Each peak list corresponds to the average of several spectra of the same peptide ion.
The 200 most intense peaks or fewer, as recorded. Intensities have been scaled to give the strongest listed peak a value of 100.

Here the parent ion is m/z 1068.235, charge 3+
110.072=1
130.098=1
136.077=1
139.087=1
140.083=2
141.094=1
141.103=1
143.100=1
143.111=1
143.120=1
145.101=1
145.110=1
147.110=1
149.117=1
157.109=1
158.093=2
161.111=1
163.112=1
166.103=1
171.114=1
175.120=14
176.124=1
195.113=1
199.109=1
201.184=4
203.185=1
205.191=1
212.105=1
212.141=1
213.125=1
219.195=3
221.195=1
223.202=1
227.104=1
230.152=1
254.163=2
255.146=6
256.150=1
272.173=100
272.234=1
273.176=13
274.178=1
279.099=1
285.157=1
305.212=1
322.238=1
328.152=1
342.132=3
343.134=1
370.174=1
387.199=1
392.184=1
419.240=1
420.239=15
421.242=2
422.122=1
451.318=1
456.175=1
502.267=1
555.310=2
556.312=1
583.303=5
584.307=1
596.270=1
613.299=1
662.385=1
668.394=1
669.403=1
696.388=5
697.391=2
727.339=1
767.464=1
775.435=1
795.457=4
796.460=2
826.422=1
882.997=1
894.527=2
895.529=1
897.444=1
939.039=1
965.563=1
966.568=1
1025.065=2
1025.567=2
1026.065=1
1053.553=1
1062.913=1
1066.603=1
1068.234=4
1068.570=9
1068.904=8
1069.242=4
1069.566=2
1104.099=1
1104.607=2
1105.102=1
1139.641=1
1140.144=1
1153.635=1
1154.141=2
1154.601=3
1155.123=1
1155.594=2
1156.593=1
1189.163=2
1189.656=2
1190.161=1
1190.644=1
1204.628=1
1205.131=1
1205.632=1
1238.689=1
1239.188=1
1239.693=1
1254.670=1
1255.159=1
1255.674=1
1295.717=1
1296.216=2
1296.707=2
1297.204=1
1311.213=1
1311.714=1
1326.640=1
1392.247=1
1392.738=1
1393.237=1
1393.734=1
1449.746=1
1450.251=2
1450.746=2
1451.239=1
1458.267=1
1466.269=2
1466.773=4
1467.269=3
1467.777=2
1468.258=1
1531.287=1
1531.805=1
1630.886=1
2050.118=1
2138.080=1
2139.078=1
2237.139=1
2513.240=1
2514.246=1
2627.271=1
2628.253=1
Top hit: [+304.2054]-DYLVVATTRPETLLGDTGVAVNPEDPR (99%)
Modifications: an iTRAQ 8-plex tag on the N-terminus
Molecular formula: C133[13C]7H228N37[15N]O47
Intensity explained: 82%
Cleavages seen: 19 of 26
Organism: Escherichia coli
Residues whose order the peaks leave open: T8-R9, P10-E11, T12-L14, G15-D16, T17-G18, P23-E24
Peak assignments: 136.077 Imm-Y, 143.120 internal VA-CO, 157.109 y1-H2O, 158.093 y1-NH3, 171.114 internal VA, 175.120 y1, 176.124 y1+i, 199.109 internal PE-CO, 212.105 internal NP, 227.104 internal PE, 254.163 y2-H2O, 255.146 y2-NH3, 256.150 y2-NH3+i, 272.173 y2, 273.176 y2+i, 274.178 y2+2i, 285.157 internal AVN, 305.212 cleaved tag, 328.152 internal PET, 342.132 internal PED, 343.134 internal PED+i, 370.174 y3-NH3, 387.199 y3, 420.239 b1, 421.242 b1+i, 456.175 internal NPED, 555.310 a2, 556.312 a2+i, 583.303 b2, 584.307 b2+i, 596.270 y5-NH3, 613.299 y5, 662.385 b9^2, 668.394 a3, 669.403 a3+i, 696.388 b3, 697.391 b3+i, 727.339 y6, 767.464 a4, 775.435 b11^2, 795.457 b4, 796.460 b4+i, 894.527 b5, 895.529 b5+i, 897.444 y8, 939.039 b14^2, 965.563 b6, 966.568 b6+i, 1025.065 b16^2, 1025.567 b16^2+i, 1026.065 b16^2+2i, 1066.603 b7, 1068.234 parent^3, 1068.570 parent^3+i, 1068.904 parent^3+2i, 1069.242 parent^3+3i, 1104.099 b18^2, 1104.607 b18^2+i, 1105.102 b18^2+2i, 1153.635 b19^2, 1154.141 b19^2+i, 1189.163 b20^2, 1189.656 b20^2+i, 1190.161 b20^2+2i, 1190.644 b20^2+3i, 1204.628 y23^2, 1205.131 y23^2+i, 1205.632 y23^2+2i, 1238.689 b21^2, 1239.188 b21^2+i, 1239.693 b21^2+2i, 1295.717 b22^2, 1296.216 b22^2+i, 1296.707 b22^2+2i, 1297.204 b22^2+3i, 1326.640 y13, 1392.247 y26^2, 1392.738 y26^2+i, 1393.237 y26^2+2i, 1393.734 y26^2+3i, 1466.269 b25^2, 1466.773 b25^2+i, 1467.269 b25^2+2i, 1467.777 b25^2+3i

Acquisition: The sample was prepared from Escherichia coli. The fragments were produced by HCD.